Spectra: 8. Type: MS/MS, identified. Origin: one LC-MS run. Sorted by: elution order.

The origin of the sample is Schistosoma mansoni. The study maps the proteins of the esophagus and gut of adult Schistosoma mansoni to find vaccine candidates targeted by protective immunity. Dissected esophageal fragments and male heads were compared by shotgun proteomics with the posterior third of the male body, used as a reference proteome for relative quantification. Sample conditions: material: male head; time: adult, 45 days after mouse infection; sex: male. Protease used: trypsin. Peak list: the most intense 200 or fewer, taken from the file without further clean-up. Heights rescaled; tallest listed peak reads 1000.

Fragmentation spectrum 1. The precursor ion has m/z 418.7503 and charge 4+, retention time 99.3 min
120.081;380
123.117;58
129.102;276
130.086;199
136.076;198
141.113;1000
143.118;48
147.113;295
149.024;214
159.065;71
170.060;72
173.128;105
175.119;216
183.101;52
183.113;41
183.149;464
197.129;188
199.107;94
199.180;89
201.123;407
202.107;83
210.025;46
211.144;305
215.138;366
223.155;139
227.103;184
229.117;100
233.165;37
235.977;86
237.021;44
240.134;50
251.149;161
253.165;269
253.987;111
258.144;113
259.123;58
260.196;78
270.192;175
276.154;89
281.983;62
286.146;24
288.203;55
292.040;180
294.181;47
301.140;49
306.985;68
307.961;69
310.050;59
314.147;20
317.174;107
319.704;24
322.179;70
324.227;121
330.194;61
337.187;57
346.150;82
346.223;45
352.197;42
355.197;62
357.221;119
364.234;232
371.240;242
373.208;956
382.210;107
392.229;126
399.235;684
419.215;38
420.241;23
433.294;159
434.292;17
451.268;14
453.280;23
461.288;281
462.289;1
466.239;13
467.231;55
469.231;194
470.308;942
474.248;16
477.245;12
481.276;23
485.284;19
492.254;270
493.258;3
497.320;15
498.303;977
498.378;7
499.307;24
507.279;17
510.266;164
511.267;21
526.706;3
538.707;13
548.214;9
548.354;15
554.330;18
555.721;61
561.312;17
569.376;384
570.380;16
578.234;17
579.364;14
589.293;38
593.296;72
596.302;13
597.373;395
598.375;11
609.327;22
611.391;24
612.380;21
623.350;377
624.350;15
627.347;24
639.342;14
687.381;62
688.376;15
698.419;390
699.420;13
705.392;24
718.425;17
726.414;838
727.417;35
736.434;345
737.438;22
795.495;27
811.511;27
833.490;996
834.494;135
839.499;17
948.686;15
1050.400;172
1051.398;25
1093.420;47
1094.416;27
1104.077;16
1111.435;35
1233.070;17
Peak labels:
833.490: y7
498.303: b4
373.208: y3
470.308: a4
726.414: b6
399.235: b3
183.149: internal-LP-CO
201.123: internal-EV-CO
597.373: b5
698.419: a6
569.376: a5
623.350: y5
736.434: y6
211.144: internal-LP
147.113: y1
461.288: internal-PLLH
129.102: y1-H2O
492.254: y4-H2O
253.165: b2-NH3
371.240: a3
364.234: internal-LLH
130.086: y1-NH3
227.103: internal-PE
270.192: b2
510.266: y4
251.149: internal-LH
223.155: internal-LH-CO
834.494: y7 isotope
392.229: y10+++
324.227: internal-LPL
258.144: y2-H2O
382.210: b3-NH3
229.117: internal-EV
199.107: internal-PE-CO
276.154: y2
355.197: y3-H2O
687.381: internal-PLLHPE
727.417: b6 isotope
499.307: b4 isotope
481.276: b4-NH3
737.438: y6 isotope
511.267: y4 isotope
839.499: b7
718.425: y6-H2O
570.380: a5 isotope
624.350: y5 isotope
579.364: b5-H2O
699.420: a6 isotope
477.245: internal-LHPE
598.375: b5 isotope
493.258: y4-H2O isotope
462.289: internal-PLLH isotope
Match: LREVVELPLLHPEK, 0.99
Molecular formula: C77H130N20O21 | Bonds covered: 12 of 13 | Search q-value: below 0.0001 | Precursor neutral mass: 1670.972 Da | Order not fixed by the main ion series: L1-R2

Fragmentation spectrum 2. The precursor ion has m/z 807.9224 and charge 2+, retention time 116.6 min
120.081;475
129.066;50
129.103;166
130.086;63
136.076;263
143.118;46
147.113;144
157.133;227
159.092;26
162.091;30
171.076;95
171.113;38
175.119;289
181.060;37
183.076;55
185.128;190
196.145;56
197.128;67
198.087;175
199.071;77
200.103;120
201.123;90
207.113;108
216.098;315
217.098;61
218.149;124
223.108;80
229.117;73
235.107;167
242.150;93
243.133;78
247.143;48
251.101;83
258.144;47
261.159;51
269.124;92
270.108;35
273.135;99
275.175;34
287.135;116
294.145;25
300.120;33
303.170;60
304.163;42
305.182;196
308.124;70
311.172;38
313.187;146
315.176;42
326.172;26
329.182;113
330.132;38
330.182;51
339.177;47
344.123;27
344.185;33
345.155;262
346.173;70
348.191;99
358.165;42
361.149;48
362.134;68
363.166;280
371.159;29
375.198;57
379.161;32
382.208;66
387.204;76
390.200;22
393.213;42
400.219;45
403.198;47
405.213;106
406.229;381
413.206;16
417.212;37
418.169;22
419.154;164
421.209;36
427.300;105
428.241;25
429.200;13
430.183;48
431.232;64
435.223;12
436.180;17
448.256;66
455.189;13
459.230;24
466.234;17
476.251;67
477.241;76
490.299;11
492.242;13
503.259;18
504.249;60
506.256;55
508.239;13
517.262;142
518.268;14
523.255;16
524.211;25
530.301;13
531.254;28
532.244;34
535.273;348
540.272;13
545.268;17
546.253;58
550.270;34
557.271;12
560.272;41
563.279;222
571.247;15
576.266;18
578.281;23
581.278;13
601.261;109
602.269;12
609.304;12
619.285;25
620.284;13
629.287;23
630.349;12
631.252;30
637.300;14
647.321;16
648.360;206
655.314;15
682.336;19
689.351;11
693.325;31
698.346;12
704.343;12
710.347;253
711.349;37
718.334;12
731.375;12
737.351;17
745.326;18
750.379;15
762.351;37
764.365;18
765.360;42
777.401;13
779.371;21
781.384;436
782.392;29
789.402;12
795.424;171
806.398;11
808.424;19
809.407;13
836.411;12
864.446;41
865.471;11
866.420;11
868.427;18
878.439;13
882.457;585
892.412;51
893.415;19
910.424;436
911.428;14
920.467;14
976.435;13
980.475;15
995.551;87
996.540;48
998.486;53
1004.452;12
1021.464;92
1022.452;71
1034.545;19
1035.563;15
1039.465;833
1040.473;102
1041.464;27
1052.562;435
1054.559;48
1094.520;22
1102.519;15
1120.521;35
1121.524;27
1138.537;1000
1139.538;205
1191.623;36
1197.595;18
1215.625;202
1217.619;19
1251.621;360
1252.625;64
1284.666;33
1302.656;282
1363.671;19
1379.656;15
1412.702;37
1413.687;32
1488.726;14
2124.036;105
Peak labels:
882.457: y8
120.081: immonium F
1052.562: y10
406.229: y4
535.273: y5
1302.656: y12
136.076: immonium Y
157.133: a2
563.279: b5
648.360: y6
1215.625: y11
305.182: y3
185.128: b2
795.424: y7
129.103: y1-H2O
313.187: b3
147.113: y1
517.262: y5-H2O
218.149: y2
287.135: internal-AQS
405.213: internal-GISF
348.191: internal-ISF
269.124: internal-AQS-H2O
201.123: y2-NH3
308.124: internal-SYG
382.208: b4-H2O
130.086: y1-NH3
546.253: b5-NH3
330.182: internal-ISF-H2O
361.149: internal-QSY-H2O
258.144: internal-GIS
400.219: b4
864.446: y8-H2O
1412.702: y13-H2O
421.209: internal-SYGI
379.161: internal-QSY
1413.687: y13-NH3
390.200: internal-FIE
1034.545: y10-H2O
545.268: b5-H2O
436.180: internal-QSYG
518.268: y5-H2O isotope
630.349: y6-H2O
Match: LAQSYGISFIETSAK, 0.99
Molecular formula: C73H115N17O24 | Bonds covered: 12 of 14 | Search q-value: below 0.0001 | Protein: Ras-related protein Rab-13 (G4LXZ3) | Residues: 145-159 | Precursor neutral mass: 1613.830 Da | Order not fixed by the main ion series: L1-A2, G6-I7
Probably co-isolated: FSQIVEEAFGTTER/2 at m/z 807.39, with y1 175.119, b2 235.107, y2 304.163, b3 363.166, b4 476.251, y4 506.256, y6 710.347, y7 781.384, y8 910.424, y9 1039.465, y10 1138.537, y11 1251.621

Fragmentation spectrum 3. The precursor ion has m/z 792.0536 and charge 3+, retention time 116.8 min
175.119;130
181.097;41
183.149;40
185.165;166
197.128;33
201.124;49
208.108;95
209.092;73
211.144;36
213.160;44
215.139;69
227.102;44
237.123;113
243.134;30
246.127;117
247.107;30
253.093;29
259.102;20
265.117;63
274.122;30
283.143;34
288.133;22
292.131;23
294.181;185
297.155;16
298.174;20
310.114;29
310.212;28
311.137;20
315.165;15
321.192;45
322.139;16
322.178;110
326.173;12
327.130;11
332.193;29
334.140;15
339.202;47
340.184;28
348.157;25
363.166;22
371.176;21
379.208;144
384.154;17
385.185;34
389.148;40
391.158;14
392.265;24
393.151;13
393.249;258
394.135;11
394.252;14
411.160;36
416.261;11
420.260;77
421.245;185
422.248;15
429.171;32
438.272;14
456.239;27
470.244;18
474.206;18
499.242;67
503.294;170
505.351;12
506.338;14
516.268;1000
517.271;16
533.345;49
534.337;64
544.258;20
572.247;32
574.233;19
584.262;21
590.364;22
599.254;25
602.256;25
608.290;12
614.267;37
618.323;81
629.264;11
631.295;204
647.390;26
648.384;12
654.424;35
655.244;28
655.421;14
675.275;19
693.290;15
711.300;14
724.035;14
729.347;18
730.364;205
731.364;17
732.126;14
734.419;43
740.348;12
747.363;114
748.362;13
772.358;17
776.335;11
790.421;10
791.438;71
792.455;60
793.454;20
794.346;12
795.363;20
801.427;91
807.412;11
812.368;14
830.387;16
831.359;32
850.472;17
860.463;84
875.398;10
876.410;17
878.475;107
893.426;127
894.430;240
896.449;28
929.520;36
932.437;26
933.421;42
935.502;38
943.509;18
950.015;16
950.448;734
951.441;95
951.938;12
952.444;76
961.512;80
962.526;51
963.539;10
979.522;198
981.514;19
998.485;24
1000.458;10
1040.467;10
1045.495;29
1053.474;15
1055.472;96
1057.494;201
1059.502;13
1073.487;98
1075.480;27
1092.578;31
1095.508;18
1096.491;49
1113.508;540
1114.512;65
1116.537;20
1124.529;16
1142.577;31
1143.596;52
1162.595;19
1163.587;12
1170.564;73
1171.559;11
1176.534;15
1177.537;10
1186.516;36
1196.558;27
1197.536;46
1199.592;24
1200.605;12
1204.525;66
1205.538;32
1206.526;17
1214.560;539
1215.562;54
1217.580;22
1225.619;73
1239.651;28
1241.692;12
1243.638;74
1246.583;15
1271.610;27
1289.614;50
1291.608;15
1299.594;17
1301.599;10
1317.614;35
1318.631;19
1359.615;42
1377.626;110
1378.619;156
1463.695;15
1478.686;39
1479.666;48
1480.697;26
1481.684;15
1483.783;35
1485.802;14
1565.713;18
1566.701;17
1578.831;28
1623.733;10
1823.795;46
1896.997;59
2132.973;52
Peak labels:
516.268: y4
950.448: y8
1113.508: y9
1214.560: y10
730.364: y6
631.295: y5
979.522: b11-H2O
421.245: b4-NH3
185.165: internal-IV-CO
1378.619: y11 isotope
379.208: y3
175.119: y1
893.426: y7
237.123: internal-TY-CO
1377.626: y11
322.178: b3-NH3
878.475: b10-H2O
208.108: b2-H2O
420.260: b4-H2O
1243.638: b13-H2O
209.092: b2-NH3
499.242: y4-NH3
1114.512: y9 isotope
265.117: internal-TY
1215.562: y10 isotope
533.345: b5-H2O
1096.491: y9-NH3
339.202: b3
1823.795: y17
1197.536: y10-NH3
321.192: b3-H2O
213.160: internal-IV
734.419: b8-H2O
933.421: y8-NH3
1359.615: y11-H2O
183.149: internal-PI-CO
614.267: y5-NH3
211.144: internal-PI
1142.577: b12-H2O
247.107: internal-TY-H2O
253.093: internal-DH
310.114: internal-DHG
310.212: internal-PIV
1196.558: y10-H2O
647.390: b7-H2O
932.437: y8-H2O
998.485: b19++
590.364: b6-H2O
259.102: internal-GGSG
1095.508: y9-H2O
1565.713: y13
384.154: internal-YGY
731.364: y6 isotope
322.139: internal-TYG
517.271: y4 isotope
315.165: internal-IGGS
422.248: b4-NH3 isotope
438.272: b4
Match: QPIVIGGSGSTYTYGYVDHGFR, 0.99
Molecular formula: C108H156N28O33 | Bonds covered: 14 of 21 | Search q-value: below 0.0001 | Protein: proteasome endopeptidase complex (G4V926) | Residues: 148-169 | Precursor neutral mass: 2373.139 Da | Order not fixed by the main ion series: Q1-I3, G6-G9, S10-T11, G20-F21

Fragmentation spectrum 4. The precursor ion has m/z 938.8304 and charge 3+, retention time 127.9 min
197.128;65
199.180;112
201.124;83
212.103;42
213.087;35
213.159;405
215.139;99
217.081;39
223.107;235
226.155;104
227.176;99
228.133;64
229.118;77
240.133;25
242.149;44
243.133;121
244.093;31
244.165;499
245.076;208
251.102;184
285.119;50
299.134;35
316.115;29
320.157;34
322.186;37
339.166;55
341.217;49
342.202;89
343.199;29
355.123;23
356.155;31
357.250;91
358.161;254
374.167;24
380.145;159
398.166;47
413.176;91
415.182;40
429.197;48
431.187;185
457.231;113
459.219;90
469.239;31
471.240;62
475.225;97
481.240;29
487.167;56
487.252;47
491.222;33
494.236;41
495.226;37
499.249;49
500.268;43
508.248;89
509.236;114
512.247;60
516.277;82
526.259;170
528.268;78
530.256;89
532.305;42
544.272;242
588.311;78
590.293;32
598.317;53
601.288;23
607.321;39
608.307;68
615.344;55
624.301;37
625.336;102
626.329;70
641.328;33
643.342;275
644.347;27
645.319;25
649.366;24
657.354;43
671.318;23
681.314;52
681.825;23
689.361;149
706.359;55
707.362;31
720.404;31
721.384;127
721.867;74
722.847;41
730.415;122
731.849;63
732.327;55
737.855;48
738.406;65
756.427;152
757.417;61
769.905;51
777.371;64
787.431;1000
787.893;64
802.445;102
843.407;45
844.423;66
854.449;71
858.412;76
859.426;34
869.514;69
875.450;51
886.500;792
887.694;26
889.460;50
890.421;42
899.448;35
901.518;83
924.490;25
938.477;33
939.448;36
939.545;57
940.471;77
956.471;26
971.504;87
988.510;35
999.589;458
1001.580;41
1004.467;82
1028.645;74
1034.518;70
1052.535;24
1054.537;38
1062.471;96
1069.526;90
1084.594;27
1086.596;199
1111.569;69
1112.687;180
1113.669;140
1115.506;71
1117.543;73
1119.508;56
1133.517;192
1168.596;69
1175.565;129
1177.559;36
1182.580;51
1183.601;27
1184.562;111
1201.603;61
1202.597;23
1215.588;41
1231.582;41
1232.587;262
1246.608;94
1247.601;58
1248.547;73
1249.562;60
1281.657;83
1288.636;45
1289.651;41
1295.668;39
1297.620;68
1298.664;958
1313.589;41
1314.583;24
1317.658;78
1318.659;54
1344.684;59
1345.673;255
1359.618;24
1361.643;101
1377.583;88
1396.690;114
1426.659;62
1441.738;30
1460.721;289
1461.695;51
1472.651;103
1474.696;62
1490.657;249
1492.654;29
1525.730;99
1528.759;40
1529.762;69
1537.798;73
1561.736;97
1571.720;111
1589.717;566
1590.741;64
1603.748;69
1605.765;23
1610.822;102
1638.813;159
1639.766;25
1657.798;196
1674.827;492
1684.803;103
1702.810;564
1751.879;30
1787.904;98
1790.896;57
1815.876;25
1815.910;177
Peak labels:
787.431: y8
886.500: y9
1589.717: b14
1702.810: b15
244.165: y2
1674.827: a15
999.589: y10
213.159: b2
1460.721: b13
1232.587: b11
1345.673: b12
358.161: internal-LED
1112.687: y11
1815.910: b16
730.415: y7
1396.690: b13-CH4SO
457.231: b4
1571.720: b14-H2O
226.155: y2-H2O
1684.803: b15-H2O
1787.904: a16
1561.736: a14
357.250: y3
342.202: b3
971.504: b9-NH3
528.268: b5
1117.543: b10
1034.518: b19-NH3++
732.327: b7
429.197: internal-LEDA
843.407: b8-NH3
899.448: b16-H2O++
988.510: b9
244.093: internal-DAG
316.115: internal-EDA
343.199: internal-TQI
956.471: b17-NH3++
374.167: internal-GSTQ
Match: VLEDAGM[Oxidation]KKEDIDEIILVGGSTQIPK, 0.99
Molecular formula: C122H208N30O43S | Bonds covered: 18 of 25 | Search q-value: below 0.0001 | Protein: Putative heat shock protein 70 (Hsp70) (G4V910) | Residues: 341-366 | Precursor neutral mass: 2813.469 Da | Order not fixed by the main ion series: V1-L2, G6-M7, G20-Q23, P25-K26

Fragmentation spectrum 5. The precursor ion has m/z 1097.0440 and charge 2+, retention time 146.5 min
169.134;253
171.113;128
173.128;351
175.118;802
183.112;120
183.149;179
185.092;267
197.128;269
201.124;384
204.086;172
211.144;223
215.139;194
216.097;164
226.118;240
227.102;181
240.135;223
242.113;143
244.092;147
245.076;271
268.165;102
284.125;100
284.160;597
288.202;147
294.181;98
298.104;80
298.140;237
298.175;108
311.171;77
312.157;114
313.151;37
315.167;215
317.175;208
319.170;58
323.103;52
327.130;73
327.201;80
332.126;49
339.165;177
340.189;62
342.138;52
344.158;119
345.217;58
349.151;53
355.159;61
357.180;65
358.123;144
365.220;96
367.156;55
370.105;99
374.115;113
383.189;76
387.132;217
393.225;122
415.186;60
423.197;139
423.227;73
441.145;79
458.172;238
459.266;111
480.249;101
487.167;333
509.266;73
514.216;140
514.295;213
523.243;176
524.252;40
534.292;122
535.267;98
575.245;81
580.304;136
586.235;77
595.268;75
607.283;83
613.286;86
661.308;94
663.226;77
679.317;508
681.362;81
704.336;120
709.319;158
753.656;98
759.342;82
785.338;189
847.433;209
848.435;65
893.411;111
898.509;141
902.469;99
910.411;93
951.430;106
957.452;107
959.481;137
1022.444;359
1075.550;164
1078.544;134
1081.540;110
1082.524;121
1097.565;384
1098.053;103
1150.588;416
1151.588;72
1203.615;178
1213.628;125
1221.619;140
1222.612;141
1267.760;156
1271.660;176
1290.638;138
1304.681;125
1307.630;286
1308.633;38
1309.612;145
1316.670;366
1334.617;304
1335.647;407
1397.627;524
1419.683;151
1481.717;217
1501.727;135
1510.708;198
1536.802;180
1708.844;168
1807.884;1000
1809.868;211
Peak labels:
1807.884: y16
175.118: y1
1397.627: y12
679.317: y6
1022.444: y9
1510.708: y13
959.481: y17-H2O++
893.411: y8
661.308: y6-H2O
319.170: y3
Match: EQKPSIIFIDEVDSLC[Carbamidomethyl]GSR, 0.90
Molecular formula: C94H153N25O33S | Bonds covered: 8 of 18 | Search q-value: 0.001 | Protein: vesicle-fusing ATPase (G4VPD0) | Residues: 213-231 | Precursor neutral mass: 2192.073 Da | Order not fixed by the main ion series: E1-K3, P4-I6, F8-D10, V12-D13, S14-C16, G17-S18

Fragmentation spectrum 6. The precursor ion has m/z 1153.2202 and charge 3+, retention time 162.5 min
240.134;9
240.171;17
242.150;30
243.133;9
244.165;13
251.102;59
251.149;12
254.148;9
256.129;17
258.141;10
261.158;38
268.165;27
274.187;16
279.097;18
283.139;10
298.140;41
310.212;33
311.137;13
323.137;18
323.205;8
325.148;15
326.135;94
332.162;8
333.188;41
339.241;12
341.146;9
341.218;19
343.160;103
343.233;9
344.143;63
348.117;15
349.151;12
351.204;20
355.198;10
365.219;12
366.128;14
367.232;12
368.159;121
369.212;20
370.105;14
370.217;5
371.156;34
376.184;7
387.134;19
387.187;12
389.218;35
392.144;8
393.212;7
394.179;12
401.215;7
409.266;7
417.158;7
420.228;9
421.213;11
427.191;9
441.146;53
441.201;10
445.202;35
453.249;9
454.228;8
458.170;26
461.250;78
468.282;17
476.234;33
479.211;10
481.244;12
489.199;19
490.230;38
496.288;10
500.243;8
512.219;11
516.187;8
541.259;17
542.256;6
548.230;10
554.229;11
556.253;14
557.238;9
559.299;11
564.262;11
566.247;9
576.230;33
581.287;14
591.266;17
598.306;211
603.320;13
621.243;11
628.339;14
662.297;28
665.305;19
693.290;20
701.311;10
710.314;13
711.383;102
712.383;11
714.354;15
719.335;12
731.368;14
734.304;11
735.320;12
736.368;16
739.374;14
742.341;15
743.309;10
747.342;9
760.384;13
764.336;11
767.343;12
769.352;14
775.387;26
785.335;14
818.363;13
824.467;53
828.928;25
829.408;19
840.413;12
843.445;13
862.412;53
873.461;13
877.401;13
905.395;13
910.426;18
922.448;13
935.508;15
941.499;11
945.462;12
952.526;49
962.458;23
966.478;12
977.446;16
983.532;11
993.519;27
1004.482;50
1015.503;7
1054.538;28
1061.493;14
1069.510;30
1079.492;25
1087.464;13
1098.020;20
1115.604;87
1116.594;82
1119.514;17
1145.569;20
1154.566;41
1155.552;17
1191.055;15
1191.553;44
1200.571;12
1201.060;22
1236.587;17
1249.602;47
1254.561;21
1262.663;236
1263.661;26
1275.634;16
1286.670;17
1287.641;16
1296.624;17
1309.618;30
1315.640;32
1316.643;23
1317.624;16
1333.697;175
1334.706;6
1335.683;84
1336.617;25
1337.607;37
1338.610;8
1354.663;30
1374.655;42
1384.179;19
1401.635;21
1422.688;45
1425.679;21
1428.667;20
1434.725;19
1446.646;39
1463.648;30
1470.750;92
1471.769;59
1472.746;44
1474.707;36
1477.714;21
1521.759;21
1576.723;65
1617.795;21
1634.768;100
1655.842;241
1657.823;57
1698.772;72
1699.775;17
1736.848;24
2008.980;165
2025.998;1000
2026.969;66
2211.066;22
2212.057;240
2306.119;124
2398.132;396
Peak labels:
1655.842: y14
1262.663: y10
598.306: y5
1333.697: y11
343.160: internal-STGP
711.383: y6
326.135: b3-H2O
1470.750: y12
1115.604: y9
461.250: y4
344.143: b3
824.467: y7
1004.482: y18-NH3++
952.526: y8
333.188: y3
576.230: b5-H2O
310.212: internal-PIV
268.165: internal-GPI
1263.661: y10 isotope
962.458: b9
2211.066: y20
369.212: internal-TGPI
489.199: b4-H2O
256.129: internal-TGP
1296.624: y23-NH3++
1317.624: b24++
348.117: internal-DYS-H2O
935.508: y8-NH3
581.287: y5-NH3
366.128: internal-DYS
367.232: internal-GPIV
734.304: b7-H2O
712.383: y6 isotope
427.191: internal-PGTNG
341.146: internal-GEPG
1334.706: y11 isotope
370.217: internal-TGPI isotope
Match: EVDYSTGPIVWGEPGTNGQHAFYQLIHQGTR, 0.90
Molecular formula: C155H225N43O48 | Bonds covered: 14 of 30 | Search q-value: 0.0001 | Protein: Glucose-6-phosphate isomerase (G4VPH5) | Residues: 361-391 | Precursor neutral mass: 3456.639 Da | Order not fixed by the main ion series: E1-D3, Y4-I9, V10-W11, G12-N17, G18-Q19, G29-R31

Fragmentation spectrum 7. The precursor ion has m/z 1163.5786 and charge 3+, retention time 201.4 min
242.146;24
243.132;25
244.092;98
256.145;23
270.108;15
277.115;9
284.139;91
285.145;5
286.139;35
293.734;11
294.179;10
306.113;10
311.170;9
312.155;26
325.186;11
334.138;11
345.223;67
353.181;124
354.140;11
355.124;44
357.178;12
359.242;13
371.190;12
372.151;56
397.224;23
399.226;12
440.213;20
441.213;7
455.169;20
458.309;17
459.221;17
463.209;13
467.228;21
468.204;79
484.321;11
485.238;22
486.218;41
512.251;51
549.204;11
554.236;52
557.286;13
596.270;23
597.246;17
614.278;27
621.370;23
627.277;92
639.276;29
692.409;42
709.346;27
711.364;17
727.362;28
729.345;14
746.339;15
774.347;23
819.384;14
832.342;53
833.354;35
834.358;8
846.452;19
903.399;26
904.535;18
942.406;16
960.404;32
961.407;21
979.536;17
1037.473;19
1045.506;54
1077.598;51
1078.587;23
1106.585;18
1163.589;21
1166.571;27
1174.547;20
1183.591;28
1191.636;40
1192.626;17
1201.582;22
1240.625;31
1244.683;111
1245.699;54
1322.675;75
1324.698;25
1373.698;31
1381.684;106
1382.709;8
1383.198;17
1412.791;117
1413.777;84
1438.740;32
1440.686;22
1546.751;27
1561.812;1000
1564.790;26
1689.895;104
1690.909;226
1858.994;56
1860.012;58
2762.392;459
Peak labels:
1561.812: y14
2762.392: y24
353.181: b3-H2O
1381.684: y24++
1689.895: y15
244.092: internal-QD
627.277: internal-PWLDD
284.139: internal-PW
468.204: b4-H2O
345.223: y3
372.151: internal-QDQ
512.251: internal-PWLD
1077.598: y10
692.409: y6
486.218: b4
1191.636: y11
1183.591: y21++
727.362: b6
614.278: b5
709.346: b6-H2O
243.132: b2
596.270: b5-H2O
774.347: internal-PWLDDF
621.370: y5
256.145: internal-PW-CO
397.224: internal-IPW
1163.589: precursor+++
597.246: b5-NH3
458.309: y4
357.178: internal-LQD
371.190: b3
334.138: internal-FEG
277.115: internal-FE
285.145: internal-PW isotope
Match: ELQDQIPWLDDFEGIKPC[Carbamidomethyl]LNASNIAYIGLR, 0.90
Molecular formula: C157H242N40O48S | Bonds covered: 14 of 29 | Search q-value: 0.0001 | Precursor neutral mass: 3487.714 Da | Order not fixed by the main ion series: E1-L2, P7-L9, D10-I15, P17-L19, A21-I24, G28-R30

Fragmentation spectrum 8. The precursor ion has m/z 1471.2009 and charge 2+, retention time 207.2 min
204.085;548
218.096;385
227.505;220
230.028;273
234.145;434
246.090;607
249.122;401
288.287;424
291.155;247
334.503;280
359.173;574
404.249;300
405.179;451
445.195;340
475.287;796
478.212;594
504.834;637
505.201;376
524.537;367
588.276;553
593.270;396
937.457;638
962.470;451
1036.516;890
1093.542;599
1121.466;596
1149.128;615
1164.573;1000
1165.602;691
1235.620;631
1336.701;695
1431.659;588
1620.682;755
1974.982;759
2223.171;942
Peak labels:
1164.573: y12
1036.516: y10
475.287: y5
937.457: y9
1235.620: y13
246.090: b2
1093.542: y11
359.173: b3
234.145: y2
218.096: a2
404.249: y4
Match: NMITGTSQADC[Carbamidomethyl]AMLIVAAGVGEFEAGISK, 0.90
Molecular formula: C124H205N33O43S3 | Bonds covered: 10 of 28 | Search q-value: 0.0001 | Protein: Elongation factor 1-alpha (G4VAD2) | Residues: 101-129 | Precursor neutral mass: 2940.387 Da | Order not fixed by the main ion series: N1-M2, T4-V16, G21-E24, G26-I27, S28-K29